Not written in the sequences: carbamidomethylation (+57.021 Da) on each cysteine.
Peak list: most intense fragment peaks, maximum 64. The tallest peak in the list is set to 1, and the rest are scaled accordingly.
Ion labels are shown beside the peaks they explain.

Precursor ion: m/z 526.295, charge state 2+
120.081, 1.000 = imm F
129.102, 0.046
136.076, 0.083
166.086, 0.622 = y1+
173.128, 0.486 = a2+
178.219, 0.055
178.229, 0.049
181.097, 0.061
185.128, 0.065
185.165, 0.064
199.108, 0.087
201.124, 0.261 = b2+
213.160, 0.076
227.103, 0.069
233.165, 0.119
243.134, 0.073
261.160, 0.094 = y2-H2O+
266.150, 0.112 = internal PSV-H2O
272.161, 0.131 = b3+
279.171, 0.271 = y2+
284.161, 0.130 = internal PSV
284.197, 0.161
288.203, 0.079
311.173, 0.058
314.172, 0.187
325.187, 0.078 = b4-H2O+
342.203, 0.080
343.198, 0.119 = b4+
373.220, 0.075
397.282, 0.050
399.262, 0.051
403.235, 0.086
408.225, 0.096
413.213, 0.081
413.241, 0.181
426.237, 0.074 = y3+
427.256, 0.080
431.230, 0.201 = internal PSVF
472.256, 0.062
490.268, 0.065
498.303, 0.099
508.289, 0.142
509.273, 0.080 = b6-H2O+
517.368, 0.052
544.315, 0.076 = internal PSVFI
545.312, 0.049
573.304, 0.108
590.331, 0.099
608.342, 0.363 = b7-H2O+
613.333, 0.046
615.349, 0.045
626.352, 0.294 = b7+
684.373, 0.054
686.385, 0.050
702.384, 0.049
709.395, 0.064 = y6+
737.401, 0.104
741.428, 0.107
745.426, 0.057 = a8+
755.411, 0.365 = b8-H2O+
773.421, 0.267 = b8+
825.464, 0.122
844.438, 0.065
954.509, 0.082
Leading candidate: TVAAPSVFIF
Certainty: firm
Could also be: none close
PTMs: none; Molecular formula: C52H78N10O13; Monoisotopic mass: 1050.5750 Da; Explained intensity: 59%; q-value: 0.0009; Precursor neutral mass: 1050.575 Da; Residues the ladder does not order: T1-V2, P5-V7

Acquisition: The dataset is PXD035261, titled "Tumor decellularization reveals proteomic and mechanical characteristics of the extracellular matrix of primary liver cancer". Sample: Homo sapiens. Enzyme: trypsin. MS/MS on Orbitrap Fusion Lumos, fragmentation by HCD.